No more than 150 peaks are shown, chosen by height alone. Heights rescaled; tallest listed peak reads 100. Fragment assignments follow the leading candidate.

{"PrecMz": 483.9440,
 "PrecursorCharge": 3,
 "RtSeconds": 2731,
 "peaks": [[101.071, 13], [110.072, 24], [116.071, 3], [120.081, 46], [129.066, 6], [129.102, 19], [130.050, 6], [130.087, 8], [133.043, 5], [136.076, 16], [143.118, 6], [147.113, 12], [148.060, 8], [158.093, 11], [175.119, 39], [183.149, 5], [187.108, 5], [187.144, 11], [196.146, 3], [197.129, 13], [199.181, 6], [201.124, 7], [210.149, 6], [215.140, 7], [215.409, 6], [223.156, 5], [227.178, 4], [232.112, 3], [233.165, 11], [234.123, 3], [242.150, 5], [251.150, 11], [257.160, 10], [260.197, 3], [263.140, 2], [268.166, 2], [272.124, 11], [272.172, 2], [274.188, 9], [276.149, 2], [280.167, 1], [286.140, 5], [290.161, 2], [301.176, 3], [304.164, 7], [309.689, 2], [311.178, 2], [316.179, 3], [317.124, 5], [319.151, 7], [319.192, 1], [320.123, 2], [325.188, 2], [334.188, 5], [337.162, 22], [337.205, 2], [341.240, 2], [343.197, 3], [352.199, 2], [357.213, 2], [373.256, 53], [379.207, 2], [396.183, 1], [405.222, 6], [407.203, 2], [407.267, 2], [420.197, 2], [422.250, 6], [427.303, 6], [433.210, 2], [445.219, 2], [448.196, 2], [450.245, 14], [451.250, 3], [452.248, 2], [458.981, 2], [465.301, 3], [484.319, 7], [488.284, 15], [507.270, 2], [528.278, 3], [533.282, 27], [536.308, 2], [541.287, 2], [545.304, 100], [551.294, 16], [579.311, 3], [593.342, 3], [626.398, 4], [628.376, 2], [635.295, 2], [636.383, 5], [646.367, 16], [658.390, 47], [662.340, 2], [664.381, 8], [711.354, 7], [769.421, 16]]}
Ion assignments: 175.119 y1; 274.188 y2; 373.256 y3; 488.284 y4; 545.304 y5; 658.390 y6; 337.162 b3; 450.245 b4; 551.294 b5; 276.149 b5²⁺; 664.381 b6; 158.093 y1-NH3; 257.160 y2-NH3; 528.278 y5-NH3; 769.421 y7-NH3; 319.151 b3-H2O; 533.282 b5-H2O; 646.367 b6-H2O; 422.250 a4; 636.383 a6; 187.144 internal LT-CO; 197.129 internal LT-H2O; 215.140 internal LT; 223.156 internal HL-CO; 242.150 internal LQ; 251.150 internal HL; 272.124 internal GDV; 286.140 internal IGD; 325.188 internal TLQ-H2O; 334.188 internal HLT-H2O; 343.197 internal TLQ; 352.199 internal HLT; 379.207 internal QHL; 101.071 imm(Q); 110.072 imm(H); 451.250 b4 13C
Suggested sequence: AQHLTLQIGDVVR
Match confidence: 99%
Close rivals: -
Modified residues: none | Chemical formula: C63H108N20O19 | Theoretical neutral mass: 1448.8100 Da | Cleavages seen: 10 of 12 | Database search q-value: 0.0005 | Protein match: Dedicator of cytokinesis protein 2 (Dock2, Q8C3J5) | Location: 24-36 | Taxon: Mus musculus | Measured neutral mass: 1448.810 Da | Stretches of unproven order: A1-H3

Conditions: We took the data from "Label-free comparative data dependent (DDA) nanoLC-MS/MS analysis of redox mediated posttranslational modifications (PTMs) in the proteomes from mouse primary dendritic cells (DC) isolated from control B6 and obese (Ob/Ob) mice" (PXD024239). The sample was sourced from Mus musculus. The peptides result from digestion with trypsin. Spectra from Q Exactive HF.